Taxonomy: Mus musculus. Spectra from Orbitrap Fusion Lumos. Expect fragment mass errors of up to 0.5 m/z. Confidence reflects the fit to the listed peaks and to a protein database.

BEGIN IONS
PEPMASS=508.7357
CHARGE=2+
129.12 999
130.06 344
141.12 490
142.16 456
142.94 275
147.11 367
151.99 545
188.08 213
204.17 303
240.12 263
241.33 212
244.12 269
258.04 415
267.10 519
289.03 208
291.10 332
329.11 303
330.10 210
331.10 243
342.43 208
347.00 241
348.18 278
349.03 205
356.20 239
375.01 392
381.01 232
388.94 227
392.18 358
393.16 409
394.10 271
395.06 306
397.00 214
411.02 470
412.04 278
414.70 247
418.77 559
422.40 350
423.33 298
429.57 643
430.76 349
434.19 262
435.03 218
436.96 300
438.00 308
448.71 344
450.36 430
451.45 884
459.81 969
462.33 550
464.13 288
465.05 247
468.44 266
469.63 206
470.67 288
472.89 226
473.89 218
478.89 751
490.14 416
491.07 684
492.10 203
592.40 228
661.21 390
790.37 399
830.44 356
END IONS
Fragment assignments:
| m/z | ion |
|---|---|
| 147.11 | y1 |
| 204.17 | y2 |
| 291.10 | y3 |
| 392.18 | y4 |
| 592.40 | y6 |
| 258.04 | b2 |
| 129.12 | y1-H2O |
| 661.21 | y7-H3PO4 |
| 790.37 | y8-H3PO4 |
| 397.00 | a3 |
| 240.12 | b2-H2O or y5++ |
| 459.81 | p-H3PO4++ |
Peptide call: KES[Phospho]LSTSGK
How sure: fair, 80%
Other candidates: KESLS[Phospho]TSGK (speculative, 15%)
Protein: Ras-responsive element-binding protein 1 (Rreb1, Q3UH06) | Taxon: Mus musculus